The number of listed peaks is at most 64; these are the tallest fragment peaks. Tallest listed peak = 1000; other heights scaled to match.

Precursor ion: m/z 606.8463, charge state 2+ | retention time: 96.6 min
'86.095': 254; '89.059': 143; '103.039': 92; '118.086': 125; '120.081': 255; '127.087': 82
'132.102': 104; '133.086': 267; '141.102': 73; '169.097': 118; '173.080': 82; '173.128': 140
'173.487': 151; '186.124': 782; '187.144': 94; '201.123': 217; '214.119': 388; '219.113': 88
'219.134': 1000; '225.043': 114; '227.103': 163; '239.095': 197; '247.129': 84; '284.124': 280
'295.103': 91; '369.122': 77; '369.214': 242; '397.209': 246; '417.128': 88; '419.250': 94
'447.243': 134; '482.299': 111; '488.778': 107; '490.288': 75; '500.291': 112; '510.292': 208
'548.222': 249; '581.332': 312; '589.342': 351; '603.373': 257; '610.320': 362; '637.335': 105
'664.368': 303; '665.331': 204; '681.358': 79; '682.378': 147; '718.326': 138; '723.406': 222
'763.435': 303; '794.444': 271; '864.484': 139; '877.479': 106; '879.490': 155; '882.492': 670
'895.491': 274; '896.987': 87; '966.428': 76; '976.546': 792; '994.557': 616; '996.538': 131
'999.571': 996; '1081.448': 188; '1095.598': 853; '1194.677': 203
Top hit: NVPEGLLATVTV (confidence 99%)
Error: +1.6 ppm
Explained intensity: 58%
Bonds covered: 7 of 11
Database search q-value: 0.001
Measured neutral mass: 1211.678 Da
Order not shown by the fragments: N1-V2, P3-L6
Ion assignments:
'86.095': 254 "L/I immonium"; '89.059': 143 "?"; '103.039': 92 "?"; '118.086': 125 "y1"; '120.081': 255 "?"; '127.087': 82 "?"
'132.102': 104 "?"; '133.086': 267 "?"; '141.102': 73 "?"; '169.097': 118 "?"; '173.080': 82 "?"; '173.128': 140 "?"
'173.487': 151 "?"; '186.124': 782 "a2"; '187.144': 94 "?"; '201.123': 217 "y2-H2O"; '214.119': 388 "b2"; '219.113': 88 "?"
'219.134': 1000 "y2"; '225.043': 114 "?"; '227.103': 163 "internal PE"; '239.095': 197 "?"; '247.129': 84 "?"; '284.124': 280 "internal PEG"
'295.103': 91 "?"; '369.122': 77 "?"; '369.214': 242 "?"; '397.209': 246 "internal PEGL"; '417.128': 88 "?"; '419.250': 94 "y4"
'447.243': 134 "?"; '482.299': 111 "?"; '488.778': 107 "?"; '490.288': 75 "y5"; '500.291': 112 "?"; '510.292': 208 "internal PEGLL"
'548.222': 249 "?"; '581.332': 312 "internal PEGLLA"; '589.342': 351 "?"; '603.373': 257 "y6"; '610.320': 362 "b6"; '637.335': 105 "?"
'664.368': 303 "?"; '665.331': 204 "?"; '681.358': 79 "?"; '682.378': 147 "?"; '718.326': 138 "?"; '723.406': 222 "b7"
'763.435': 303 "?"; '794.444': 271 "b8"; '864.484': 139 "?"; '877.479': 106 "b9-H2O"; '879.490': 155 "?"; '882.492': 670 "?"
'895.491': 274 "b9"; '896.987': 87 "?"; '966.428': 76 "?"; '976.546': 792 "b10-H2O"; '994.557': 616 "b10"; '996.538': 131 "?"
'999.571': 996 "y10"; '1081.448': 188 "?"; '1095.598': 853 "b11"; '1194.677': 203 "?"

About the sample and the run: Biological source: Homo sapiens. Sample details: run type: fraction series; strain: SK-N-MC expressing HLA-A*02:01; material: cells; health: Ewing sarcoma; treatment: untreated; extract: HLA class I peptides (bb7.2 immunoprecipitation); fraction: 2. Take into account that no protease digestion was applied to these peptides. For these measurements the instrument was Orbitrap Fusion.